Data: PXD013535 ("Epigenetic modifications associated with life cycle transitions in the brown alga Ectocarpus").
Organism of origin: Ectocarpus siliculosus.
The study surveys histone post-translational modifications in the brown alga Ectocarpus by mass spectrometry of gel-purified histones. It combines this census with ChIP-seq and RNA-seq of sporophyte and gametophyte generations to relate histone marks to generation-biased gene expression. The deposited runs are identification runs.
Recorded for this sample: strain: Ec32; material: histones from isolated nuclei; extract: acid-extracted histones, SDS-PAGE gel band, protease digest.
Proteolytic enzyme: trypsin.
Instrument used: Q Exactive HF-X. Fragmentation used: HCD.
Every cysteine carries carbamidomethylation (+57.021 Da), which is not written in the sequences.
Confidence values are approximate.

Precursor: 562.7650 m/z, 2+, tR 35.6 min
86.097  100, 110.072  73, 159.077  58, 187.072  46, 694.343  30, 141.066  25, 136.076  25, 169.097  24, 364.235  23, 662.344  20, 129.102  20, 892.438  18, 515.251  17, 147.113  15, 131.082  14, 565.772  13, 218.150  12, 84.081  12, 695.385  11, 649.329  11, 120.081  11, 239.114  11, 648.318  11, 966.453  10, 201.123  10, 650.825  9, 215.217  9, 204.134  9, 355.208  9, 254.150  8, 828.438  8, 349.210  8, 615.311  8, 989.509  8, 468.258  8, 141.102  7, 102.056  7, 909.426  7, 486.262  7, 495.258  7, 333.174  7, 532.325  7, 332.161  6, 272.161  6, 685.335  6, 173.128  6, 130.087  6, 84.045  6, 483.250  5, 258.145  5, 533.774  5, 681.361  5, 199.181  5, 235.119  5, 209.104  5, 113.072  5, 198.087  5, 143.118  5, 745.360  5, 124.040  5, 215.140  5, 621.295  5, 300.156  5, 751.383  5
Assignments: 147.113 = y1 +K, 204.134 = y2 +G, 333.174 = y3 +E, 648.318 = y6 +SDI, 909.426 = y9 +GGF, 966.453 = y10 +G, 159.077 = b2 +AS, 129.102 = y1-H2O, 130.087 = y1-NH3, 141.066 = b2-H2O, 198.087 = b3-H2O, 131.082 = a2, 300.156 = internal IEG, 84.045 = imm. E-H2O, 84.081 = imm. K-NH3, 86.097 = imm. L/I, 102.056 = imm. E, 120.081 = imm. F
Best candidate: ASGGGFSDIEGK
Confidence: 99%
Modified residues: none | Molecular formula: C47H73N13O19 | Calculated mass: 1123.5146 Da | Error: +0.8 ppm | Taxon: Ectocarpus siliculosus
Likely also present: ILHPAYPGSVYHTTK [z=3] - 349.210 = y3, 364.235 = b3, 532.325 = b5, 649.329 = y5, 695.385 = b6, 989.509 = y9